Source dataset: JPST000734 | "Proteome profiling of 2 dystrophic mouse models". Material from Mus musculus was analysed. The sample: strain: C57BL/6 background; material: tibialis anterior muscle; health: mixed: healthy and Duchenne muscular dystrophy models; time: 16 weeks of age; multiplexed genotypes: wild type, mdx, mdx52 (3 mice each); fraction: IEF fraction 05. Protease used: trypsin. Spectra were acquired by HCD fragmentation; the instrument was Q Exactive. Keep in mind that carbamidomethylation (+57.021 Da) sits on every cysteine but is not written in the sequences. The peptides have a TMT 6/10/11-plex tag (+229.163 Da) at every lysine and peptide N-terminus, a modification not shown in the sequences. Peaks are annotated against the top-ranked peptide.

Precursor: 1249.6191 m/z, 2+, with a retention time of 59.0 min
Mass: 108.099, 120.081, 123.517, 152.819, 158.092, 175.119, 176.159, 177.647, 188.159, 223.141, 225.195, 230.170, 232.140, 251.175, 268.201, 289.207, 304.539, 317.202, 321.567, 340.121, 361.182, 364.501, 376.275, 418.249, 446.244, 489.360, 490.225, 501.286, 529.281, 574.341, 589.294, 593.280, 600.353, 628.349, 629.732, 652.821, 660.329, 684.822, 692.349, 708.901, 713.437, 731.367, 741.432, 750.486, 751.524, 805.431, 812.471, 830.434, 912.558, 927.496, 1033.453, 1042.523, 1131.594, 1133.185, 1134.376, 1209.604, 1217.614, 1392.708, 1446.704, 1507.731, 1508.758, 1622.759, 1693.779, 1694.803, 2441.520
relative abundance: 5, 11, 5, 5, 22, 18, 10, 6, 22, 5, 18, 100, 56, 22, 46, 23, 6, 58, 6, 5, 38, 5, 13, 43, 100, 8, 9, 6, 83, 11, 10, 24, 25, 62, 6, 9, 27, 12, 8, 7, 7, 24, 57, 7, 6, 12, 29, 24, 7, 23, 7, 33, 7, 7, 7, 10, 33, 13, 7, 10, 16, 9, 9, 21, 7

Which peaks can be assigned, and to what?
175.119 → y1
232.140 → y2
361.182 → y3
490.225 → y4
589.294 → y5
660.329 → y6
731.367 → y7
830.434 → y8
1131.594 → y11
1392.708 → y13
1507.731 → y14
1622.759 → y15
317.202 → b1
446.244 → b2
593.280 → b3
692.349 → b4
805.431 → b5
158.092 → y1-NH3
529.281 → b3-CH4SO
628.349 → b4-CH4SO
741.432 → b5-CH4SO
812.471 → b6-CH4SO
927.496 → b7-CH4SO
1042.523 → b8-CH4SO
289.207 → a1
418.249 → a2
1217.614 → parent-CH4SO²⁺
120.081 → imm. F
230.170 → intact tag

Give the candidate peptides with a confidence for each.
SEM[Oxidation]VLADDNFSTIVAAVEEGR
Estimated confidence: 0.99